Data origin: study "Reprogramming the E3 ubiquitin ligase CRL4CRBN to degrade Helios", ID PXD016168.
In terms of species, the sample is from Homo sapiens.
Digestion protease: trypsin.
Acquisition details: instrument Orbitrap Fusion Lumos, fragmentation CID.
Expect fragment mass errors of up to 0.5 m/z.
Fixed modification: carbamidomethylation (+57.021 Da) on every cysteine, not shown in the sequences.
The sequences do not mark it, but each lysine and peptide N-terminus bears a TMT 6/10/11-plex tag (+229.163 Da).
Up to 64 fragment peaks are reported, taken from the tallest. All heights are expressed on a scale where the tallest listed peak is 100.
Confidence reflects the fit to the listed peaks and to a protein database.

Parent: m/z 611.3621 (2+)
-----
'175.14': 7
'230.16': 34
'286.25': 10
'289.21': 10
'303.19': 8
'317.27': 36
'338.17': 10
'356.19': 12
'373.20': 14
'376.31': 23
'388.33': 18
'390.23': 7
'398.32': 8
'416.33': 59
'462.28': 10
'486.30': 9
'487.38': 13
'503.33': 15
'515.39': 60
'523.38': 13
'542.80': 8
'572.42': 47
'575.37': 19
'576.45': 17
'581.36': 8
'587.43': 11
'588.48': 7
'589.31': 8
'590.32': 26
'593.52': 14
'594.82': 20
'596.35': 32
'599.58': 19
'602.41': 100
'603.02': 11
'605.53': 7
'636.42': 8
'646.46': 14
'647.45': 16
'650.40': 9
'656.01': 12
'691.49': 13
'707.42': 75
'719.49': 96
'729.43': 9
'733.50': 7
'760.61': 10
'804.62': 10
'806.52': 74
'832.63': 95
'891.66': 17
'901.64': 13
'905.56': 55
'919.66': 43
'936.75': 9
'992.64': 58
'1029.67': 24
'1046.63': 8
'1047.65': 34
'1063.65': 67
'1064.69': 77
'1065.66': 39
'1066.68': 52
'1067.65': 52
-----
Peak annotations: 175.14 is y1, 286.25 is y2-NH3, 289.21 is a1, 303.19 is y2, 317.27 is b1, 373.20 is y3-NH3, 388.33 is a2, 390.23 is y3, 398.32 is b2-H2O, 416.33 is b2, 486.30 is y4-NH3, 487.38 is a3, 503.33 is y4, 515.39 is b3, 572.42 is b4, 602.41 is p-H2O++, 650.40 is y5, 691.49 is a5, 707.42 is y6, 719.49 is b5, 804.62 is a6, 806.52 is y7, 832.63 is b6, 901.64 is b7-H2O, 905.56 is y8, 919.66 is b7, 1029.67 is b8-H2O, 1047.65 is b8
What it could be:
#1 SVVGFLSQR 99%
PTMs: only the fixed ones
Explained intensity: 56%
Bond coverage: 8 of 8
Protein: DDB1- and CUL4-associated factor 5 (DCAF5, Q96JK2)
Residues: 13-21
Organism: Homo sapiens
Order taken from the database: none